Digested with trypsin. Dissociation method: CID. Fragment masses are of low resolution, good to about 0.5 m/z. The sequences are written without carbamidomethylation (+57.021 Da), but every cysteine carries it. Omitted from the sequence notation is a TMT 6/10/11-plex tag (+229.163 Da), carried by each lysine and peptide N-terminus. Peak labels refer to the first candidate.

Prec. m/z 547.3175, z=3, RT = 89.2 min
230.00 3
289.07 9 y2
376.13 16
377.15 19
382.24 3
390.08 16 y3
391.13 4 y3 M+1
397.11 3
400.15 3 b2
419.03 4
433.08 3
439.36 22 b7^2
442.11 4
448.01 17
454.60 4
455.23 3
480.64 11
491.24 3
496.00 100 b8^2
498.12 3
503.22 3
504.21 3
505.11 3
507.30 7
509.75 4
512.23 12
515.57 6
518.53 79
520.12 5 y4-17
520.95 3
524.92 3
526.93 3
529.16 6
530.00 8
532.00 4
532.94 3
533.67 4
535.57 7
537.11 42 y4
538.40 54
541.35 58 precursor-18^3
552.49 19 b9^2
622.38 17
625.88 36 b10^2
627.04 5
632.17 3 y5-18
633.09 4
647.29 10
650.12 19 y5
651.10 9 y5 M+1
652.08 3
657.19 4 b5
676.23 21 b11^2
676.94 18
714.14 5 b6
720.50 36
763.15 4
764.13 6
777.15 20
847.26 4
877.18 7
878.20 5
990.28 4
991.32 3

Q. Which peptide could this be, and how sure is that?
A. AVGSIGYLLFTNR
Assignment confidence: high
Other possibilities: none

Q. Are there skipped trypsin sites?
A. The peptide contains none.

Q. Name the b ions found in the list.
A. b2, b5, b6, b7, b8, b9, b10 and b11.

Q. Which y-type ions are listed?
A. y2, y3, y4 and y5.